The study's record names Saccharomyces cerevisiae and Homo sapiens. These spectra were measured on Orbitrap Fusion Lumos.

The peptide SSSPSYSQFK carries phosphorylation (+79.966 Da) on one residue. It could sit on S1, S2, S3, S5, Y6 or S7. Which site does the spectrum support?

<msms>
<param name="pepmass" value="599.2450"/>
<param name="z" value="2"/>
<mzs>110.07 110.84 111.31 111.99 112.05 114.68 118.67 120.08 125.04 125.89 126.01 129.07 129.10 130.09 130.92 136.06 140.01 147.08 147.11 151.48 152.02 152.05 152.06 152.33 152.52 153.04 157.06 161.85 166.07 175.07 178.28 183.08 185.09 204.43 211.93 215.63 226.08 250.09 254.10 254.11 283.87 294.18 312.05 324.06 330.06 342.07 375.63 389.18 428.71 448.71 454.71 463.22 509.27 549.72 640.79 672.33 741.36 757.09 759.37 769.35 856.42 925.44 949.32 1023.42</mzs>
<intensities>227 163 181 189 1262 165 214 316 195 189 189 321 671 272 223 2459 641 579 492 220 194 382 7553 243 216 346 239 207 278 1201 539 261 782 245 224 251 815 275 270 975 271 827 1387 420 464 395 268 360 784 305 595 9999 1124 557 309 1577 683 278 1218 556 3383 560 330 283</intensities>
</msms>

Site: S3. Peptide: SSS(ph)PSYSQFK. Ion evidence (b2 at 175.07 and y8 at 1023.42) fits S3, not S2. The assignment to S3 agrees with b2 at 175.07 and y8 at 1023.42, while the assignment to S1 does not. Ion(s) y7++ at 428.71, y6 at 759.37 and y7 at 856.42: match for S3, no match for S5.

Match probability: 99%
Peak identities: 120.08 (imm F); 129.10 (y1-H2O); 130.09 (y1-NH3); 147.08 (a2); 147.11 (y1); 157.06 (b2-H2O); 175.07 (b2); 185.09 (internal-PS); 294.18 (y2); 324.06 (b3-H2O); 342.07 (b3); 428.71 (y7++); 463.22 (y8-H3PO4++); 509.27 (y4); 672.33 (y5); 741.36 (y6-H2O); 759.37 (y6); 856.42 (y7); 925.44 (y8-H3PO4); 1023.42 (y8)